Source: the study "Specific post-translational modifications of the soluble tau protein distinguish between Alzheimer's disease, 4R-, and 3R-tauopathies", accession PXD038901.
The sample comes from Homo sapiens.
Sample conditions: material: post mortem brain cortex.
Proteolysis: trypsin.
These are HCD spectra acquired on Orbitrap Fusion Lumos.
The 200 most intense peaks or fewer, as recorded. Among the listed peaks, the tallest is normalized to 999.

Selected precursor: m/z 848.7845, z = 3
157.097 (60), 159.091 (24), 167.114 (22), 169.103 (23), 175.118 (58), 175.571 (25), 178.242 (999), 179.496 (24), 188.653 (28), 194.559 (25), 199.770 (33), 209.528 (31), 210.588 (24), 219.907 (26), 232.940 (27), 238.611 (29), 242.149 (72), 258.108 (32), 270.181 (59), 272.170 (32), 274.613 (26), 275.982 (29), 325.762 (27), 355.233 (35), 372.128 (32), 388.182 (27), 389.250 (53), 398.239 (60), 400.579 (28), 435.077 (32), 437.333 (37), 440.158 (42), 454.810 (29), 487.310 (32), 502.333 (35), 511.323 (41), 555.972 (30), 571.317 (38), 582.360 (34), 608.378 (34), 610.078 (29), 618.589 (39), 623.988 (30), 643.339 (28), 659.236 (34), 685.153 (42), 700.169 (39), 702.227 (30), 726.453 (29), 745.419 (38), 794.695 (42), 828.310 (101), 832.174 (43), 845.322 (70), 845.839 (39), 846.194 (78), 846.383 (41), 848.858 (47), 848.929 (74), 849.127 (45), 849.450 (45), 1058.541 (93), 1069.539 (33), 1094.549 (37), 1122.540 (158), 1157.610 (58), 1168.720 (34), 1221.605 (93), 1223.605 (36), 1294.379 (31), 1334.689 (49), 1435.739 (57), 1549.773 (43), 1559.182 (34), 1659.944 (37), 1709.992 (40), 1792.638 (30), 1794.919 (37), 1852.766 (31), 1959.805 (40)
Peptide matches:
- [+43.0058]-LIQLAEGNLNTLVTEM[+15.9949]NELLTR - 90%
Formula: C108H186N30O38S
Error: +2.0 ppm
Matched peaks: 157.097: b1, 175.118: y1, 258.108: AEG internal, 270.181: b2, 355.233: IQL internal, 389.250: y3, 398.239: b3, 502.333: y4, 511.323: b4, 582.360: b5, 745.419: y6, 1058.541: y9-CH4SO, 1122.540: y9, 1157.610: y10-CH4SO, 1221.605: y10, 1334.689: y11, 1435.739: y12, 1549.773: y13